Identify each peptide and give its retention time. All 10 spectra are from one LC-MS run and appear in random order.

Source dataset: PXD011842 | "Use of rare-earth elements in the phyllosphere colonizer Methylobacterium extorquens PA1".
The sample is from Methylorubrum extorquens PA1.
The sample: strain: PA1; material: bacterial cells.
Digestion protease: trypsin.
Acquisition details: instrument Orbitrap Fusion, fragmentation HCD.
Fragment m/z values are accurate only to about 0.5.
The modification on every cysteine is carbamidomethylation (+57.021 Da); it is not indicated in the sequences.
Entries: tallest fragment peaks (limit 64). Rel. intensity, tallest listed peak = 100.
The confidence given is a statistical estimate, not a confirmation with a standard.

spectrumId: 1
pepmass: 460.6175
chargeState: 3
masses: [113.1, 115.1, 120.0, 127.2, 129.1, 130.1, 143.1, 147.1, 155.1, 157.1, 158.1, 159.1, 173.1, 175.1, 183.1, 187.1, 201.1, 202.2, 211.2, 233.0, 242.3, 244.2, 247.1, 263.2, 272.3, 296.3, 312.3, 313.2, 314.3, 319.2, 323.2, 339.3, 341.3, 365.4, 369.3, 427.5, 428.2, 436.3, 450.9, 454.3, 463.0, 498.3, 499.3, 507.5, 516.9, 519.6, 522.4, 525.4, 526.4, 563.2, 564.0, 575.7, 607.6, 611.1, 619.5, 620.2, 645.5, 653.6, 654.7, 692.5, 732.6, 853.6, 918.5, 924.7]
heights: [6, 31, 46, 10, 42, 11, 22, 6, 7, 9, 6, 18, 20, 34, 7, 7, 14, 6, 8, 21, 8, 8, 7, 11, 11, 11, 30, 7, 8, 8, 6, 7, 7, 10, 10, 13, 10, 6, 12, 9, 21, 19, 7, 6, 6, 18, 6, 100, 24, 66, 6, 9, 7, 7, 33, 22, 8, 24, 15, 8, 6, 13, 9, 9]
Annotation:
115.1: a2
143.1: b2
175.1: y1
263.2: y5 2+
314.3: y3-NH3
427.5: y8 2+
428.2: y4 or b9 2+
463.0: y9 2+
519.6: y10 2+
525.4: y5
526.4: y5 iso1
563.2: y11 2+
619.5: y12 2+
653.6: y6
853.6: y8
924.7: y9
ID: AALSLASLKPPVGR [99%]
Elution time: 59.5 minutes

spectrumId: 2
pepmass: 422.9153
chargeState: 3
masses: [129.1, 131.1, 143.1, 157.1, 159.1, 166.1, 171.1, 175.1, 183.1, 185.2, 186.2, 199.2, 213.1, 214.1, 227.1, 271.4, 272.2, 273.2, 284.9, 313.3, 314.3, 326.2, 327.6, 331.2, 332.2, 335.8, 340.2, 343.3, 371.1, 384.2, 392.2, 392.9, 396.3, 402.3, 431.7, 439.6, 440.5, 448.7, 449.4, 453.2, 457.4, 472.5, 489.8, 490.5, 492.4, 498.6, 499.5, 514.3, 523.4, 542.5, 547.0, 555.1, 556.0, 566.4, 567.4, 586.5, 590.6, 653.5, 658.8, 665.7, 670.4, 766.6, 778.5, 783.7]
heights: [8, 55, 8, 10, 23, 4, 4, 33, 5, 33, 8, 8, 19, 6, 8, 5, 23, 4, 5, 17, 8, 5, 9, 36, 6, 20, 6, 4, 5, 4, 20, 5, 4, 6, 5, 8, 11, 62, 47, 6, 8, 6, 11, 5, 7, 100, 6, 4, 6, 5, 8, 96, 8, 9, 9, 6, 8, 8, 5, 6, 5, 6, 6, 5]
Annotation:
131.1: a2
157.1: y1-H2O
159.1: b2
175.1: y1
272.2: b3
313.3: y2-H2O
331.2: y2
335.8: y5 2+
371.1: b4
392.2: y6 2+
448.7: y7 2+
498.6: y8 2+
547.0: b10 2+
555.1: y9 2+
590.6: y10 2+
670.4: y5
ID: SALVIISHDRR [99%]
Elution time: 25.4 minutes

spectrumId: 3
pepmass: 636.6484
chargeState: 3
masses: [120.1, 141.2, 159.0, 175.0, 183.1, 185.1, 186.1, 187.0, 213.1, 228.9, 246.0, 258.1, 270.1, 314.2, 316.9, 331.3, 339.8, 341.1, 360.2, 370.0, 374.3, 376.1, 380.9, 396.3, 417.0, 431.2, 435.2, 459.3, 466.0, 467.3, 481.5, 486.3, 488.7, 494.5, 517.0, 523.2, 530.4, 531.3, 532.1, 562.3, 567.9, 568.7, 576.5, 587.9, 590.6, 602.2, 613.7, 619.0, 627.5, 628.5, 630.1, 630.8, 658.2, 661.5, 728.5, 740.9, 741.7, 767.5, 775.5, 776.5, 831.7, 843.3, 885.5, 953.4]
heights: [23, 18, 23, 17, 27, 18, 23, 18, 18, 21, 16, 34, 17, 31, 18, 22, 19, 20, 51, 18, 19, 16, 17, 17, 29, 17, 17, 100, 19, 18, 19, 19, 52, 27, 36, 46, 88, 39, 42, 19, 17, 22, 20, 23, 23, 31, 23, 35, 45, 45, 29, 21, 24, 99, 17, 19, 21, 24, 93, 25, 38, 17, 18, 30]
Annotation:
120.1: F immonium
175.0: y1
258.1: b3
331.3: y6 2+
360.2: y3
459.3: y4
494.5: y9 2+
530.4: y5
531.3: y5 iso1
630.8: parent-H2O 3+
661.5: y6
775.5: y7
776.5: y7 iso1
ID: ADASQFETALVNMAVNAR [99%]
Elution time: 96.5 minutes

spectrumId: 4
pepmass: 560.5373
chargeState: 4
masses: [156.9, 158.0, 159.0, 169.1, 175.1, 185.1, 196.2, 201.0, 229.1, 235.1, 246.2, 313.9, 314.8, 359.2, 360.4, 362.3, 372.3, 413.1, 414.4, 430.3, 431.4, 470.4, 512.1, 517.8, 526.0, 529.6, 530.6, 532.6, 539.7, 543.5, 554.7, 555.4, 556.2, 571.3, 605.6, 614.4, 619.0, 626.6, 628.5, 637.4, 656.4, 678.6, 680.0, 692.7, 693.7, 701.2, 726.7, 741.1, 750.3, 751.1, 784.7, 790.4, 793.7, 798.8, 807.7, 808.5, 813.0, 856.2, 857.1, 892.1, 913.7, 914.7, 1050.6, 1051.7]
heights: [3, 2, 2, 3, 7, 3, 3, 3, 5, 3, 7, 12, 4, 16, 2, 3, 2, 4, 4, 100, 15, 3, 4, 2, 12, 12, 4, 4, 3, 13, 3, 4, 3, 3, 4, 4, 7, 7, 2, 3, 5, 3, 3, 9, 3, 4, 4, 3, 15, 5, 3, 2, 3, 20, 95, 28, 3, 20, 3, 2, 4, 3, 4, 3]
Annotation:
159.0: W immonium
175.1: y1
246.2: y2
313.9: y6 2+
359.2: y3
360.4: y3 iso1
430.3: y4
431.4: y4 iso1
526.0: b10 2+
529.6: y5
530.6: y5 iso1
543.5: b5
619.0: b11 2+
656.4: b6
692.7: b12 2+
750.3: b13 2+
798.8: b14-H2O 2+ or b14-NH3 2+
807.7: b14 2+
856.2: b15 2+
1050.6: b10
1051.7: b10 iso1
ID: DRGVDLSGLHWFDDPVALAR [99%]
Elution time: 88.9 minutes

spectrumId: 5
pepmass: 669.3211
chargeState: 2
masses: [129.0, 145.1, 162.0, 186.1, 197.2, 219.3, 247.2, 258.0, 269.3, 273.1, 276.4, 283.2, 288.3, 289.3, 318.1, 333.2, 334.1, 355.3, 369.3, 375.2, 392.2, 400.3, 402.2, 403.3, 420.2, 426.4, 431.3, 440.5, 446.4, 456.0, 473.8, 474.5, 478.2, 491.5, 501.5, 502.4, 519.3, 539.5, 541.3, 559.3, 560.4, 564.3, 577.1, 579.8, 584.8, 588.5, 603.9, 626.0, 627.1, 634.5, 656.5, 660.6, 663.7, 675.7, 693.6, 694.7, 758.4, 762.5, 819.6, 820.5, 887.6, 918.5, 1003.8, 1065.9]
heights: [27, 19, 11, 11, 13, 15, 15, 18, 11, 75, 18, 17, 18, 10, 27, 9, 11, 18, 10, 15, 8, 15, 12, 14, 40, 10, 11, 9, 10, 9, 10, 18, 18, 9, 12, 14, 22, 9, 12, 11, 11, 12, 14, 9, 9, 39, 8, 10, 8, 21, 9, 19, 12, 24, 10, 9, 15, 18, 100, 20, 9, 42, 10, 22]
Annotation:
145.1: b2
273.1: b3
318.1: y3
392.2: a4
402.2: b4-H2O
403.3: b4-NH3
420.2: b4
431.3: y4
502.4: b5-NH3
519.3: b5
559.3: b6-NH3
560.4: y5
588.5: y11-H2O 2+
626.0: y12 2+
660.6: parent-H2O 2+
762.5: y7
819.6: y8
820.5: y8 iso1
918.5: y9
ID: SGQFVGSDELGNK [99%]
Elution time: 38.8 minutes

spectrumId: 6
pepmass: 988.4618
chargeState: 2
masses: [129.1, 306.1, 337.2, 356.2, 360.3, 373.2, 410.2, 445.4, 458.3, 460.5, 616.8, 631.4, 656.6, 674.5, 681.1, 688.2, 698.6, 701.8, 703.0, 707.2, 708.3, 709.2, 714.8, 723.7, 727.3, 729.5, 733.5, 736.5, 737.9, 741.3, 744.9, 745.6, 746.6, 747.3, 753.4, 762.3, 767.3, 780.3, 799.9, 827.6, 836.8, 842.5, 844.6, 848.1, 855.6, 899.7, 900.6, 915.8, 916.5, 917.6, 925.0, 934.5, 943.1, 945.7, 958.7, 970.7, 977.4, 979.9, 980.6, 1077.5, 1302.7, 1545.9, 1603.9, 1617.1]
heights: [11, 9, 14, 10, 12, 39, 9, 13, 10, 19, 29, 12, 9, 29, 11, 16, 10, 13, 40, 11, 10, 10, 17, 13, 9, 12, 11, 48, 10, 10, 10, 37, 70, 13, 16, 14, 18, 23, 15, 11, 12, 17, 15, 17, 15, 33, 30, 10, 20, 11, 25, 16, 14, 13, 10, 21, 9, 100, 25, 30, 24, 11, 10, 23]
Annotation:
360.3: b3
373.2: y3
674.5: y6
688.2: y11 2+
744.9: y12 2+
762.3: b7
844.6: y15 2+
899.7: y8
979.9: parent-H2O 2+
1077.5: b9
1302.7: b11
1545.9: y13
1603.9: b14
1617.1: y14
ID: CKAAGNCWEPKPGFPEK [99%]
Elution time: 35.2 minutes

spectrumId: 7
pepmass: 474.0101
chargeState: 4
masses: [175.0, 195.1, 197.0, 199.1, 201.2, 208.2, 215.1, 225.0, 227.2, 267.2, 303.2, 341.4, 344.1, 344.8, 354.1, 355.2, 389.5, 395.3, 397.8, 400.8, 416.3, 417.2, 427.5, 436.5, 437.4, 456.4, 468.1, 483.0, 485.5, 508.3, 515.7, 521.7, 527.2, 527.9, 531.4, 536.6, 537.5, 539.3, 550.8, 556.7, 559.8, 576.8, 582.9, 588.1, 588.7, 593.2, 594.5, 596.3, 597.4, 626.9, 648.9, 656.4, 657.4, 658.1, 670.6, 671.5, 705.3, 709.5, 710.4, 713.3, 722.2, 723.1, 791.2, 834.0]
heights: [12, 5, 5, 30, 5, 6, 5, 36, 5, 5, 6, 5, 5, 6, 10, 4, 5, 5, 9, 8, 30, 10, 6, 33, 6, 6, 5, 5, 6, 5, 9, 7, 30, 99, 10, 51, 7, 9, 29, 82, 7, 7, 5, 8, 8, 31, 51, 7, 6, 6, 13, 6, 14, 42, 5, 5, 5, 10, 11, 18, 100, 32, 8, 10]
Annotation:
175.0: y1
199.1: a2
227.2: b2
303.2: y3
400.8: y7 2+
416.3: y4
417.2: y4 iso1
436.5: y8 2+
531.4: y5
536.6: y10 2+
556.7: y15 3+
593.2: y11 2+
657.4: y12 2+
709.5: b6
722.2: y13 2+
834.0: y15 2+
ID: LLSHEELEAALRDIGAR [99%]
Elution time: 71.4 minutes

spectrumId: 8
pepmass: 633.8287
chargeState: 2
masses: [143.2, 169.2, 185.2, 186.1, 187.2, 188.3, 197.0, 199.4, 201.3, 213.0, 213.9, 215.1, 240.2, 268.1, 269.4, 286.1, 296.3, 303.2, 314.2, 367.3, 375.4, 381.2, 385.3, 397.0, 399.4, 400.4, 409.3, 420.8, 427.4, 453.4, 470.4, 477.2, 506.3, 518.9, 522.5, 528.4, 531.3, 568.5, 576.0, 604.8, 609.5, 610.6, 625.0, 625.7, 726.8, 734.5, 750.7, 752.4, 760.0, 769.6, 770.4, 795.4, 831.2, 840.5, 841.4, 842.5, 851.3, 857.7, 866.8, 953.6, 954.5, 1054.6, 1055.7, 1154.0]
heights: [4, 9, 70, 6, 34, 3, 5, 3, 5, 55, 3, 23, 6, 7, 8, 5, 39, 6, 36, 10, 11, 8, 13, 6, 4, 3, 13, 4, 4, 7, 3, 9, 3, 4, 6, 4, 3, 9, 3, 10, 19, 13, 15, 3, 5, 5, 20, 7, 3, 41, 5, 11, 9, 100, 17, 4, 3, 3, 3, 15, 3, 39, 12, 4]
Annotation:
185.2: a2
213.0: b2
296.3: b3-H2O
314.2: b3
375.4: y3
385.3: y6 2+
399.4: a4
409.3: b4-H2O
420.8: y7 2+
427.4: b4
470.4: a5
477.2: y8 2+
522.5: y4
568.5: y10-H2O 2+
609.5: y5
625.0: parent-H2O 2+
752.4: y6-NH3
769.6: y6
770.4: y6 iso1
840.5: y7
841.4: y7 iso1
953.6: y8
954.5: y8 iso1
1054.6: y9
1055.7: y9 iso1
ID: IVTIACSFAER [99%]
Elution time: 57.2 minutes

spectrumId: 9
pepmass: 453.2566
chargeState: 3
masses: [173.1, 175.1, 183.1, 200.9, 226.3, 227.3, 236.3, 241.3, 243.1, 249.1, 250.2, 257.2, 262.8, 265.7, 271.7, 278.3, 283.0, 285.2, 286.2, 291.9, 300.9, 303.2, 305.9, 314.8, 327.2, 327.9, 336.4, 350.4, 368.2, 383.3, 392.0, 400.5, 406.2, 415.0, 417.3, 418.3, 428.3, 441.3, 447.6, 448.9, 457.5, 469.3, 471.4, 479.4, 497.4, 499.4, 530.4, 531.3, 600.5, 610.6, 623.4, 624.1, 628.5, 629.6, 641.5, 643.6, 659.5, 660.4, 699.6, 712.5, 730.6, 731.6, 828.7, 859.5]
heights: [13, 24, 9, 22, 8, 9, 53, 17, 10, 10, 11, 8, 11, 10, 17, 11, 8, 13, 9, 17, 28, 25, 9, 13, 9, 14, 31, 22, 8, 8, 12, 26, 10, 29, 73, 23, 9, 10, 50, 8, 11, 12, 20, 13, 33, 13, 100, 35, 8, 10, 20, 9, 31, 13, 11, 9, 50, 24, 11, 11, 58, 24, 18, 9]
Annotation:
175.1: y1
250.2: b4 2+
285.2: b2 or y2-H2O
303.2: y2
314.8: b5 2+ or b8 3+
350.4: b6 2+
415.0: b7 2+
417.3: y3
418.3: y3 iso1
447.6: parent-H2O 3+
471.4: b8 2+ or a4
499.4: b4
530.4: y4
531.3: y4 iso1
628.5: b5
629.6: b5 iso1
659.5: y5
660.4: y5 iso1
699.6: b6
730.6: y6
731.6: y6 iso1
828.7: b7
859.5: y7
ID: RKTLEAELNQR [99%]
Elution time: 18.1 minutes

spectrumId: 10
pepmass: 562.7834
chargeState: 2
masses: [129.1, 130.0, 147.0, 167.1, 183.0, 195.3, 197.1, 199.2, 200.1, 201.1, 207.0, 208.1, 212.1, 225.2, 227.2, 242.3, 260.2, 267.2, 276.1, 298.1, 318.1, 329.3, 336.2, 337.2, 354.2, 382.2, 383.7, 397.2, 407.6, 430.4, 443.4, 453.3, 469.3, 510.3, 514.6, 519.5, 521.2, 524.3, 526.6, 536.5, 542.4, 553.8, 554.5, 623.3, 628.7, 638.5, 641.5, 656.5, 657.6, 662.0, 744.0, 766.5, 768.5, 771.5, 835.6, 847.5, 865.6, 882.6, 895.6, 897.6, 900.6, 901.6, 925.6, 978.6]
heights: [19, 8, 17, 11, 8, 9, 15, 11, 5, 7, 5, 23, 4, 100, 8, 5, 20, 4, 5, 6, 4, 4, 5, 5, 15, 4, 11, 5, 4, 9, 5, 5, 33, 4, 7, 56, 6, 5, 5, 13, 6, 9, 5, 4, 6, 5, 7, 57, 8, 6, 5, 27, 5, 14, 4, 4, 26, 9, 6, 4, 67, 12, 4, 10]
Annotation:
129.1: y1-H2O
147.0: y1
197.1: a2
225.2: b2
242.3: y2-H2O
260.2: y2
336.2: b3-H2O
354.2: b3
383.7: b7 2+
430.4: y4
469.3: b4
519.5: y9 2+
542.4: y5-NH3
553.8: parent-H2O 2+
638.5: y6-H2O
656.5: y6
657.6: y6 iso1
766.5: b7
771.5: y7
847.5: b8-H2O
865.6: b8
882.6: y8-H2O
900.6: y8
901.6: y8 iso1
978.6: b9
ID: SHEDPEAVLK [99%]
Elution time: 25.5 minutes